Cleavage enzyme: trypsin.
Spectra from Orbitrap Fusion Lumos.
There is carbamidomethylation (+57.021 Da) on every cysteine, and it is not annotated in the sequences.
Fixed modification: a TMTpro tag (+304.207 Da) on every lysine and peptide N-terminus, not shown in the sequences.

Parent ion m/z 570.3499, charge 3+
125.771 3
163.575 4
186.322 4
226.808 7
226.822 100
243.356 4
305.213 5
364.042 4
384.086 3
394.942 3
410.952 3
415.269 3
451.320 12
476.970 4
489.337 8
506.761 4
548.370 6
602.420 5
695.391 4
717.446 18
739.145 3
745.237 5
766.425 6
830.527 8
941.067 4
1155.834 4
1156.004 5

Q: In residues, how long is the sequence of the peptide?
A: A total of 10 residues.

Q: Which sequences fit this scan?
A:
1) ALLDILADEK [firm, 99%]

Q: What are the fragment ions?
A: [(305.213, "whole tag"), (451.320, "y1"), (489.337, "b2"), (602.420, "b3"), (695.391, "y3"), (717.446, "b4"), (766.425, "y4"), (830.527, "b5")]

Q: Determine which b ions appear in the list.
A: b2, b3, b4 and b5.

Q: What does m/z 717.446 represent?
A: m/z 717.446 is assigned as b4, that is, the first 4 residues (ALLD), charge 1+.